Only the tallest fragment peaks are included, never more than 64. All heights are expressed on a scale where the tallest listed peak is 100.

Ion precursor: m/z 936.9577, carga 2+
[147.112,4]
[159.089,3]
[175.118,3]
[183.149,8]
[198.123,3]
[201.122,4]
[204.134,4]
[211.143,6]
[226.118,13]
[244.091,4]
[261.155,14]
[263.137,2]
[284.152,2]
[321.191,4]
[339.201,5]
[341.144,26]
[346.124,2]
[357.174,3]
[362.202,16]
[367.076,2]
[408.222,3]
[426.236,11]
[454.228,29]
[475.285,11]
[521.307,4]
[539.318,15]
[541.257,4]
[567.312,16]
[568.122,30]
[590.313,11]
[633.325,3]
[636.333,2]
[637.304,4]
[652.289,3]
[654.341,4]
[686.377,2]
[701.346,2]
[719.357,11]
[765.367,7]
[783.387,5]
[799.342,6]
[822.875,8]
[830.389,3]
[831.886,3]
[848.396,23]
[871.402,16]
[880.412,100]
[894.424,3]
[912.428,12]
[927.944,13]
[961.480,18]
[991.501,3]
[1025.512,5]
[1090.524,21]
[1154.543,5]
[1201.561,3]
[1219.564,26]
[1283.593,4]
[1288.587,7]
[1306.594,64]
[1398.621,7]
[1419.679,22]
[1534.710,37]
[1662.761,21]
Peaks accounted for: 147.112 -> y1 +K, 204.134 -> y2 +G, 261.155 -> y3 +G, 362.202 -> y4 +T, 475.285 -> y5 +L, 590.313 -> y6 +D, 719.357 -> y7 +E, 848.396 -> y8 +E, 961.480 -> y9 +I, 1090.524 -> y10 +E, 1219.564 -> y11 +E, 1306.594 -> y12 +S, 1419.679 -> y13 +L, 1534.710 -> y14 +D, 1662.761 -> y15 +Q, 831.886 -> y15^2, 880.412 -> y16^2 +P, 211.143 -> b2 +LP, 339.201 -> b3 +Q, 454.228 -> b4 +D, 567.312 -> b5 +L, 654.341 -> b6 +S, 783.387 -> b7 +E, 912.428 -> b8 +E, 1025.512 -> b9 +I, 1154.543 -> b10 +E, 1283.593 -> b11 +E, 1398.621 -> b12 +D, 701.346 -> y7-H2O, 830.389 -> y8-H2O, 1201.561 -> y11-H2O, 1288.587 -> y12-H2O, 822.875 -> y15-H2O^2, 871.402 -> y16-H2O^2, 321.191 -> b3-H2O, 636.333 -> b6-H2O, 894.424 -> b8-H2O, 183.149 -> a2, 426.236 -> a4, 539.318 -> a5, 927.944 -> parent-H2O^2, 198.123 -> internal-PQ-CO, 201.122 -> internal-LS, 226.118 -> internal-PQ, 244.091 -> internal-QD, 341.144 -> internal-PQD, 346.124 -> internal-SEE, 357.174 -> internal-QDL, 541.257 -> internal-PQDLS
Matches:
#1 LPQDLSEEIEEDLTGGK | moderate
Observed mass: 1871.901 Da

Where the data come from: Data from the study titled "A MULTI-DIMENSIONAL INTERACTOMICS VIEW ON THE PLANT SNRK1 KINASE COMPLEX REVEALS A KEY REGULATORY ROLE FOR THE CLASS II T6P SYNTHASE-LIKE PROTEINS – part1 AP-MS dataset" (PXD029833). Species of origin: Arabidopsis thaliana. The enzyme used for digestion was trypsin.